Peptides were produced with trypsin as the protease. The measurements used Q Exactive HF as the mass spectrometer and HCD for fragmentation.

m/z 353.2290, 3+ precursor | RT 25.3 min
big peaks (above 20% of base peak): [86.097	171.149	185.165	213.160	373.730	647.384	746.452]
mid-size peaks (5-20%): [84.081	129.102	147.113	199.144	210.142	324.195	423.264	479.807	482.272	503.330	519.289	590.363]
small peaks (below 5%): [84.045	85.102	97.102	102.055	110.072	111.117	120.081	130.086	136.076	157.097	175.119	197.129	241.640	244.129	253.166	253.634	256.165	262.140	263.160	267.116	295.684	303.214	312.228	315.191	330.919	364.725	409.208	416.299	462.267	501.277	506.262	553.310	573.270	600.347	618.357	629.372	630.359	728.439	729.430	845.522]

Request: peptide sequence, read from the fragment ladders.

Neutral precursor mass: 1056.665 Da, from m/z 353.2290 at charge 3+.

y ladder, starting at 19.018 for water plus a proton, read from the C-terminus:
y1 147.113: +128.095 = K
y2 303.214: +156.101 = R
y3 416.299: +113.085 = L/I
y4 503.330: +87.031 = S
y5 590.363: +87.033 = S
y6 647.384: +57.021 = G
y7 746.452: +99.068 = V
y8 845.522: +99.070 = V
From: last y ion; to: whole peptide (MH+); difference: 212.15 = a gap consistent with L/I + V

Reading the b ions from the N-terminus, with a proton (1.007) as the start:
b2 213.160: +212.153 = a gap consistent with L/I + V
b3 312.228: +99.068 = V

That gives <212.153>VVGSSLRK; these steps do not settle the rest. Mass does not tell L from I, so L stands for either.

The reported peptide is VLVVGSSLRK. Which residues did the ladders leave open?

212.153: VL, 212.152 by calculation
Its calculated mass is 1056.666 Da, and the precursor gives 1056.665.

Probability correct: 99%
Ions assigned: 147.11 y1 | 303.21 y2 | 416.30 y3 | 503.33 y4 | 590.36 y5 | 295.68 y5++ | 647.38 y6 | 324.20 y6++ | 746.45 y7 | 373.73 y7++ | 845.52 y8 | 423.26 y8++ | 479.81 y9++ | 213.16 b2 | 312.23 b3 | 129.10 y1-H2O | 130.09 y1-NH3 | 629.37 y6-H2O | 630.36 y6-NH3 | 315.19 y6-H2O++ | 728.44 y7-H2O | 729.43 y7-NH3 | 364.73 y7-H2O++ | 185.17 a2 | 157.10 int(VG) | 171.15 int(VV-CO) | 199.14 int(VV) | 244.13 int(VGS) | 256.17 int(VVG) | 84.08 imm K-NH3 | 86.10 imm L/I